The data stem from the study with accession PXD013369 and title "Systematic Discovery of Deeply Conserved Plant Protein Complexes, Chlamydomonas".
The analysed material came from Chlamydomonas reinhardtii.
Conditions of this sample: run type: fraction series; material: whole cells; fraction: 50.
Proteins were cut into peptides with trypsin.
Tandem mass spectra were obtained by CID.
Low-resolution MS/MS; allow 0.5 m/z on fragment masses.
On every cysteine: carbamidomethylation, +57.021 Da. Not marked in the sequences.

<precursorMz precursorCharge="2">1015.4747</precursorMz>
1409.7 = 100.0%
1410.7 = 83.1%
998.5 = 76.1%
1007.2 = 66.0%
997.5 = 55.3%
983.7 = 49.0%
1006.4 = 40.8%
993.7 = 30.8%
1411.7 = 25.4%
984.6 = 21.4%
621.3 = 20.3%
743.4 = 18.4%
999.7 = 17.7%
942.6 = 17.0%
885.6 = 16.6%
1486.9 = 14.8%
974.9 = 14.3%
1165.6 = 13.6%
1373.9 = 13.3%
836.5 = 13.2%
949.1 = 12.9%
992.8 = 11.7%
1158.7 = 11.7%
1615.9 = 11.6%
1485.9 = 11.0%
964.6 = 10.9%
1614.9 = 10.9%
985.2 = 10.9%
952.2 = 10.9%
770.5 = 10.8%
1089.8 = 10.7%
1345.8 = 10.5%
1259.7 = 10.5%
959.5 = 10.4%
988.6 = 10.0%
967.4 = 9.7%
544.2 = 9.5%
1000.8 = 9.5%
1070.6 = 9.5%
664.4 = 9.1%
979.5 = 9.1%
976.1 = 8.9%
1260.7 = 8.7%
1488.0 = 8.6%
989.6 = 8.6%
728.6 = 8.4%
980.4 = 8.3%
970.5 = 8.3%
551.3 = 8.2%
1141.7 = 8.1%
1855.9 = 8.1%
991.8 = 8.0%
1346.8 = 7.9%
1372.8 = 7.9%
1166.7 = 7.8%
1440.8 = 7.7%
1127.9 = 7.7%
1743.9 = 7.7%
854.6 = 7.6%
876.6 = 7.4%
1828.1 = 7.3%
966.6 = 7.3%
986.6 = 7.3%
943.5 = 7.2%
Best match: LM[Oxidation]MTQPM[Oxidation]GGSQGDIYQIK
Reliability: fair, 70%
Other contenders: LMM[Oxidation]TQPM[Oxidation]GGSQGDIYQIK - speculative, 20%
Source protein: ATP-dependent Clp protease proteolytic subunit (CHLRE_06g299650v5, A8INX1); Protein positions: 177-194
Assignments for the leading candidate:
1409.7 = 100.0% <y13>
1410.7 = 83.1% <y13 13C>
998.5 = 76.1% <?>
1007.2 = 66.0% <?>
997.5 = 55.3% <?>
983.7 = 49.0% <?>
1006.4 = 40.8% <p-H2O++>
993.7 = 30.8% <?>
1411.7 = 25.4% <?>
984.6 = 21.4% <?>
621.3 = 20.3% <b5>
743.4 = 18.4% <?>
999.7 = 17.7% <?>
942.6 = 17.0% <?>
885.6 = 16.6% <y16++>
1486.9 = 14.8% <?>
974.9 = 14.3% <?>
1165.6 = 13.6% <y11>
1373.9 = 13.3% <?>
836.5 = 13.2% <y7>
949.1 = 12.9% <?>
992.8 = 11.7% <?>
1158.7 = 11.7% <?>
1615.9 = 11.6% <?>
1485.9 = 11.0% <?>
964.6 = 10.9% <y8>
1614.9 = 10.9% <?>
985.2 = 10.9% <?>
952.2 = 10.9% <?>
770.5 = 10.8% <?>
1089.8 = 10.7% <?>
1345.8 = 10.5% <?>
1259.7 = 10.5% <?>
959.5 = 10.4% <?>
988.6 = 10.0% <?>
967.4 = 9.7% <?>
544.2 = 9.5% <?>
1000.8 = 9.5% <?>
1070.6 = 9.5% <?>
664.4 = 9.1% <y5>
979.5 = 9.1% <b9>
976.1 = 8.9% <?>
1260.7 = 8.7% <?>
1488.0 = 8.6% <?>
989.6 = 8.6% <?>
728.6 = 8.4% <?>
980.4 = 8.3% <?>
970.5 = 8.3% <?>
551.3 = 8.2% <y4>
1141.7 = 8.1% <?>
1855.9 = 8.1% <?>
991.8 = 8.0% <?>
1346.8 = 7.9% <?>
1372.8 = 7.9% <?>
1166.7 = 7.8% <y11 13C>
1440.8 = 7.7% <?>
1127.9 = 7.7% <?>
1743.9 = 7.7% <?>
854.6 = 7.6% <?>
876.6 = 7.4% <y16-H2O++>
1828.1 = 7.3% <?>
966.6 = 7.3% <?>
986.6 = 7.3% <?>
943.5 = 7.2% <?>